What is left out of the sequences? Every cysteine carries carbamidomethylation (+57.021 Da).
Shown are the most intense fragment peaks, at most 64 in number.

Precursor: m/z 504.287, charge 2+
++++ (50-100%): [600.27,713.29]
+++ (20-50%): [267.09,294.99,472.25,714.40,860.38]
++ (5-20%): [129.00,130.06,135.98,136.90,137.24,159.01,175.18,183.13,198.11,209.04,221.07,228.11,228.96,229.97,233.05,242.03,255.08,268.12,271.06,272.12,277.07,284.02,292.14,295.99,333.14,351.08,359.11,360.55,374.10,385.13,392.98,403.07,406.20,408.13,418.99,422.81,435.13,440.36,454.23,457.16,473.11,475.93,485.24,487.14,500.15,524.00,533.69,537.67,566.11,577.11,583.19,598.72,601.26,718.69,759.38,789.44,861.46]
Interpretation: FFIQLSPR (prob. 99%)
Mods: none; Share of listed intensity explained: 52%; Backbone bonds with an ion: 7 of 7; Protein: Pheophorbide a oxygenase (Tery_4346, Q10WN6); Residues: 289-296; Protein's organism: Trichodesmium erythraeum; Measured neutral mass: 1006.559 Da; Residues whose order the peaks leave open: none
Explained peaks: 713.29 (y6), 600.27 (y5), 267.09 (a2), 472.25 (y4), 714.40 (y6 M+1), 294.99 (b2), 860.38 (y7), 272.12 (y2), 601.26 (y5 M+1), 359.11 (y3), 408.13 (b3), 277.07 (b2-H2O), 583.19 (y5-NH3), 473.11 (y4 M+1), 255.08 (y2-NH3), 454.23 (y4-H2O), 175.18 (y1), 861.46 (y7 M+1)

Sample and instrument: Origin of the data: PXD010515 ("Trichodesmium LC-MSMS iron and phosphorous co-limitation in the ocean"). Species sampled: Trichodesmium erythraeum IMS101. Recorded for this sample: strain: IMS101. The peptides come from proteins digested with trypsin. The instrument was Orbitrap Fusion. Fragment tolerance: 0.5 m/z.